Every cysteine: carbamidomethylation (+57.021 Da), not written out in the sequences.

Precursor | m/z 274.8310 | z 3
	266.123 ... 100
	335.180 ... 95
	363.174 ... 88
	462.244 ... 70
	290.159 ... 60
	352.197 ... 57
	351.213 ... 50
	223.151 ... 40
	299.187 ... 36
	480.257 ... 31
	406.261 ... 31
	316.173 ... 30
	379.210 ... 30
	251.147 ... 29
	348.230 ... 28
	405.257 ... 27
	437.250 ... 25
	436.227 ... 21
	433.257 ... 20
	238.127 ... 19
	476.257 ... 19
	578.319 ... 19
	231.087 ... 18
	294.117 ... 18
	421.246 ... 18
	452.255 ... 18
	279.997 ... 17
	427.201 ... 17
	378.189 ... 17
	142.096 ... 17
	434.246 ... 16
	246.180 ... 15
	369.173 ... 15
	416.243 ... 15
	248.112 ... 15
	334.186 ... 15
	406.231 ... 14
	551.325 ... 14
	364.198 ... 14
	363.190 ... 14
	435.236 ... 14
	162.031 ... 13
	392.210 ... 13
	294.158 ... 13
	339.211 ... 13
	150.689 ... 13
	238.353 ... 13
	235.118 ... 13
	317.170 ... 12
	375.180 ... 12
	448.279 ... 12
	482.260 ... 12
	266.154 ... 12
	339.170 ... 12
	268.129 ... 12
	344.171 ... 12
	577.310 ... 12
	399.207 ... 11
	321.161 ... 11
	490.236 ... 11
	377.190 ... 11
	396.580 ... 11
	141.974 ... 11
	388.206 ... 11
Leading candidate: unknown

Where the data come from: The sample was prepared from Homo sapiens. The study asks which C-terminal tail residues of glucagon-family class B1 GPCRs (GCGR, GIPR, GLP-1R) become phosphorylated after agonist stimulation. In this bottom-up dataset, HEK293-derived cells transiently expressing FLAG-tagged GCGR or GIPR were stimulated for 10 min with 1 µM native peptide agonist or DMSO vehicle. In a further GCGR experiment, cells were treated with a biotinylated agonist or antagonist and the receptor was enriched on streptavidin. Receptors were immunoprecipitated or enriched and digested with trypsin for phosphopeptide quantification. FreeStyle 293-F lysates; anti-FLAG (or streptavidin) enrichment on AssayMap Bravo; reduction, alkylation, trypsin/Lys-C digest; nanoElute C18 80 min gradient on timsTOF Pro, DDA-PASEF and DIA-PASEF; Mascot search and Skyline quantification. Sample conditions: strain: FreeStyle 293-F; material: cells; treatment: biotinylated GCGR antagonist; dose: 1 µM; time: 10 min. Enzyme: trypsin.